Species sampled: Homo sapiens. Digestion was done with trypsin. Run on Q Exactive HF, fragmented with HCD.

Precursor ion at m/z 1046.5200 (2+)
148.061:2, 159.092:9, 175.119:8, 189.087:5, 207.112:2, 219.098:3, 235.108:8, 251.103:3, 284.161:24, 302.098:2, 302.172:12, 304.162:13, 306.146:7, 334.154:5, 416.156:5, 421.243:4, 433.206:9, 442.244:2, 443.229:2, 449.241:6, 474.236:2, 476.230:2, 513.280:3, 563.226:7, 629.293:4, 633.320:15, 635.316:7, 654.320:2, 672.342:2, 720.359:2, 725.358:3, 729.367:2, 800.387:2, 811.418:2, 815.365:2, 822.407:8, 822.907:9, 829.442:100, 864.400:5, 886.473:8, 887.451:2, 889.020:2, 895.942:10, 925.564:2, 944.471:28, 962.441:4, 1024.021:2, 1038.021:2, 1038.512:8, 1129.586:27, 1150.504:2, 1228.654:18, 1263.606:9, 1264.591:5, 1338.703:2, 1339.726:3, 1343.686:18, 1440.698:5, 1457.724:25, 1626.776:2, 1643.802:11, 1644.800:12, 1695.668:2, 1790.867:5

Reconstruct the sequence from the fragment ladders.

Precursor at m/z 1046.5200 and 2+, hence neutral mass 2091.025 Da.

The y series goes from the C-terminus, and its starting value is water plus a proton (19.018):
y1 175.119: +156.101 = R
y2 304.162: +129.043 = E
y3 433.206: +129.044 = E
y5 633.320: +200.114 = a gap (could be L/I + S, or T + V, in either order)
y7 829.442: +196.122 = a gap (could be P + V, in either order)
y8 944.471: +115.029 = D
y9 1129.586: +185.115 = K(+57.02)
y10 1228.654: +99.068 = V
y11 1343.686: +115.032 = D
y12 1457.724: +114.038 = N
y13 1643.802: +186.078 = W
y14 1790.867: +147.065 = F
From the final y ion to the whole peptide (MH+): 301.17 = residues not identified by this step

b ions: N-terminus first, starting mass one proton (1.007):
b2 189.087: +188.080 = a gap (could be G + M, or S + T, in either order)
b3 302.172: +113.085 = L/I
b4 449.241: +147.069 = F
b5 635.316: +186.075 = W
b(n) 1263.606: +628.290 = residues not identified by this step

Partial sequence: [188.080 Da]LFWNDVK(+57.02)D[196.122 Da][200.114 Da]EER. L stands for leucine or isoleucine, which have the same mass.

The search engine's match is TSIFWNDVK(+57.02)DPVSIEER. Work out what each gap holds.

TS weighs 188.080, for the gap of 188.080.
PV weighs 196.121, for the gap of 196.122.
SI weighs 200.116, for the gap of 200.114.
The whole peptide comes to 2091.027 Da, against 2091.025 measured.

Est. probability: 90%
Annotation: y1+ +R = 175.119 | y2+ +E = 304.162 | y3+ +E = 433.206 | y5+ +SI = 633.320 | y7+ +PV = 829.442 | y8+ +D = 944.471 | y9+ +K(+57.02) = 1129.586 | y10+ +V = 1228.654 | y11+ +D = 1343.686 | y11++ = 672.342 | y12+ +N = 1457.724 | y12++ = 729.367 | y13+ +W = 1643.802 | y13++ = 822.407 | y14+ +F = 1790.867 | y14++ = 895.942 | b2+ +TS = 189.087 | b3+ +I = 302.172 | b4+ +F = 449.241 | b5+ +W = 635.316 | b10+ = 1263.606 | y12-NH3+ = 1440.698 | y12-H2O++ = 720.359 | y13-NH3+ = 1626.776 | b3-H2O+ = 284.161 | a4+ = 421.243 | int(FW) = 334.154 | int(WND) = 416.156 | int(FWND) = 563.226 | immonium W = 159.092 | y13++ isotope = 822.907 | y13+ isotope = 1644.800